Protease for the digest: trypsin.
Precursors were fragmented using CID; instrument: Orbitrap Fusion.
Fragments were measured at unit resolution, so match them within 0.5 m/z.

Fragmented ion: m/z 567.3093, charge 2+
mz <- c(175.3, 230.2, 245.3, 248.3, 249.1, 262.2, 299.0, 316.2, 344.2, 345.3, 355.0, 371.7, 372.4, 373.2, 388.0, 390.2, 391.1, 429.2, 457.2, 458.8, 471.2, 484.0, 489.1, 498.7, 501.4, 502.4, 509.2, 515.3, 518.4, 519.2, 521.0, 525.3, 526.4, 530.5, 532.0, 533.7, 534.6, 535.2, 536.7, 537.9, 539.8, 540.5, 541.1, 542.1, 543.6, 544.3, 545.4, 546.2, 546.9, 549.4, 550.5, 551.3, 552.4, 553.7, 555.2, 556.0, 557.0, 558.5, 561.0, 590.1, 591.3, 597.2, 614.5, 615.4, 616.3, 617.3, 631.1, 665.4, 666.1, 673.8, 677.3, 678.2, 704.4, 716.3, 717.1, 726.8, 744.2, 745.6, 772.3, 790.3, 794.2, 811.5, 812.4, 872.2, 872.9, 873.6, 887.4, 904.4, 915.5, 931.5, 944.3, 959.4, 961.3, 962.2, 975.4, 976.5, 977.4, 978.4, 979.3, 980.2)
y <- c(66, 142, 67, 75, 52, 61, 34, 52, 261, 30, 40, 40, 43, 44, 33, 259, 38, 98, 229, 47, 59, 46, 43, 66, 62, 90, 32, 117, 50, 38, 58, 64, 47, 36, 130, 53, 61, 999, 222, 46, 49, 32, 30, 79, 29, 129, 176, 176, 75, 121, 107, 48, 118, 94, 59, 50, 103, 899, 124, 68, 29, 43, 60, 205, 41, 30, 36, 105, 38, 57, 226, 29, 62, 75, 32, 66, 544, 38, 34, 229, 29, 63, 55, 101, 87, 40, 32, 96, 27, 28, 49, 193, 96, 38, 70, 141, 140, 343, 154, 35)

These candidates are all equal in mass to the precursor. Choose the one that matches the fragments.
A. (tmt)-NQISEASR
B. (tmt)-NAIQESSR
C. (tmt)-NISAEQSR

(tmt)-NISAEQSR, listed as C. Matched b and y ions by option: 7 for A, 6 for B and 14 for C.

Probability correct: 0.99
Ions assigned:
| m/z | ion |
|---|---|
| 262.2 | y2 |
| 316.2 | a1 |
| 344.2 | b1 |
| 373.2 | y3-NH3 |
| 390.2 | y3 |
| 391.1 | y3 isotope |
| 429.2 | a2 |
| 457.2 | b2 |
| 544.3 | b3 |
| 558.5 | precursor-H2O²⁺ |
| 615.4 | b4 |
| 616.3 | b4 isotope |
| 677.3 | y6 |
| 678.2 | y6 isotope |
| 744.2 | b5 |
| 790.3 | y7 |
| 959.4 | b7 |